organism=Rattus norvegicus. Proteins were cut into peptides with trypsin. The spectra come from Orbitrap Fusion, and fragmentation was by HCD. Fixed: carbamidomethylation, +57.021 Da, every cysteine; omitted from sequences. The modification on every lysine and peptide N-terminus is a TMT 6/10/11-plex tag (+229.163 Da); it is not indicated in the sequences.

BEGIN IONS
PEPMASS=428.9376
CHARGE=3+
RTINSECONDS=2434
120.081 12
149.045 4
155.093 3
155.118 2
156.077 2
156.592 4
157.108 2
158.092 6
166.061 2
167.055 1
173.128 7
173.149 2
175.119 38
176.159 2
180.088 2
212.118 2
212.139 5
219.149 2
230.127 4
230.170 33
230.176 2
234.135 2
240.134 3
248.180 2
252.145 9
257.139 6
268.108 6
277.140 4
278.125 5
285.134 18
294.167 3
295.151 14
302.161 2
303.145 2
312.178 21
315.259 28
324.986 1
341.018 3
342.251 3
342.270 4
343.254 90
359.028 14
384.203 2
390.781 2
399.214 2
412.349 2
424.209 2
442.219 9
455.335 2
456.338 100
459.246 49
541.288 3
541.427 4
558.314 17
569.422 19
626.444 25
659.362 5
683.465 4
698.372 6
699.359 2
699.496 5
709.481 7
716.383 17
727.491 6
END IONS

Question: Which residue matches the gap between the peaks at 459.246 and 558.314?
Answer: The gap equals 99.068 and corresponds to valine (V), which has a residue mass of 99.068.

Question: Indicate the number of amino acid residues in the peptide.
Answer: A total of 9 residues.

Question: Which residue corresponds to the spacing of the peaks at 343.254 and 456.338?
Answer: The gap comes to 113.084. The residue that fits is leucine or isoleucine (L/I), residue mass 113.084.

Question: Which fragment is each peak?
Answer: 175.12 is y1+ +R; 312.18 is y2+ +H; 156.59 is y2++; 459.25 is y3+ +F; 230.13 is y3++; 558.31 is y4+ +V; 659.36 is y5+ +T; 716.38 is y6+ +G; 343.25 is b1+ +L; 456.34 is b2+ +L; 569.42 is b3+ +I; 626.44 is b4+ +G; 727.49 is b5+ +T; 157.11 is y1-H2O+; 158.09 is y1-NH3+; 294.17 is y2-H2O+; 295.15 is y2-NH3+; 442.22 is y3-NH3+; 541.29 is y4-NH3+; 698.37 is y6-H2O+; 699.36 is y6-NH3+; 709.48 is b5-H2O+; 315.26 is a1+; 541.43 is a3+; 699.50 is a5+; 257.14 is internal-FH-CO; 285.13 is internal-FH; 384.20 is internal-VFH; 120.08 is imm. F; 230.17 is whole tag

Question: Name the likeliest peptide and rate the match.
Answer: {"LLIGTVFHR": "confident, 99%"}

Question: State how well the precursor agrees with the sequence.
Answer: Referenced to the computed m/z of 428.9378, the error is -0.6 ppm.

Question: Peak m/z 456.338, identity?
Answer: At m/z 456.338: b2+, corresponding to the first 2 residues (LL), charge 1+.

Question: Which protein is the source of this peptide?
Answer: Serum paraoxonase/arylesterase 1 (Pon1, P55159), residues 341 to 349.